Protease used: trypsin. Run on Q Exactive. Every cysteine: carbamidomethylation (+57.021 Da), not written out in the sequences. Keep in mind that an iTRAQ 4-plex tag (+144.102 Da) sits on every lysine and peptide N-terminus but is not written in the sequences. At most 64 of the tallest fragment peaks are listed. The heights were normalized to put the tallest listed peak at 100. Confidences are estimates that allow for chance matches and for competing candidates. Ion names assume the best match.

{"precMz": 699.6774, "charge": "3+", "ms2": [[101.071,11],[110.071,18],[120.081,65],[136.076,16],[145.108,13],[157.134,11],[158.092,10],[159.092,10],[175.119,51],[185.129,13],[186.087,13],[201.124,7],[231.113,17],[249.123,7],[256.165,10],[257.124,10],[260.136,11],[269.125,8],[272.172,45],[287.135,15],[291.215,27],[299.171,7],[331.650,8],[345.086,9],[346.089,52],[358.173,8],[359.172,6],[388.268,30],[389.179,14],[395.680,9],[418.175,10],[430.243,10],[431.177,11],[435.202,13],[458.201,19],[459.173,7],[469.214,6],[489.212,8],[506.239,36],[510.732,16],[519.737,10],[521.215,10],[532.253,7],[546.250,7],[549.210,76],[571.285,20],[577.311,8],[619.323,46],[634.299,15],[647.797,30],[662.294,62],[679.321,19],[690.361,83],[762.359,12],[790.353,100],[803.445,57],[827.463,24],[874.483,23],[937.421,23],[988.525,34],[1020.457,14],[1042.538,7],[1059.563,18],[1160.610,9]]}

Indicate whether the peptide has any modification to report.
Nope.

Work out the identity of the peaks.
175.119 y1 +R, 435.202 y3 +ME, 506.239 y4 +A, 619.323 y5 +L, 690.361 y6 +A, 803.445 y7 +L, 874.483 y8 +A, 988.525 y9 +N, 1059.563 y10 +A, 1160.610 y11 +T, 260.136 b1 +D, 389.179 b2 +E, 549.210 b3 +C, 662.294 b4 +L, 790.353 b5 +Q, 937.421 b6 +F, 158.092 y1-NH3, 287.135 y2-NH3, 418.175 y3-NH3, 489.212 y4-NH3, 1042.538 y10-NH3, 1020.457 b7-H2O, 521.215 a3, 634.299 a4, 762.359 a5, 157.134 AL-CO internal, 185.129 AL internal, 186.087 AN internal, 231.113 FT-H2O internal, 249.123 FT internal, 256.165 ALA internal, 257.124 ANA internal, 299.171 NAL internal, 358.173 TANA internal, 101.071 immonium Q, 120.081 immonium F, 145.108 intact tag

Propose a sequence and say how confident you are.
DECLQFTANALALAMER
Confidence: 99%
Lower-ranked matches: none

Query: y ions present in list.
y1, y3, y4, y5, y6, y7, y8, y9, y10 and y11.

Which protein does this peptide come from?
Proteasome subunit beta type-6 (Psmb6, Q60692), residues 183 to 199.

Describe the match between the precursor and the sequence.
Referenced to the computed m/z of 699.6790, the error is -2.3 ppm.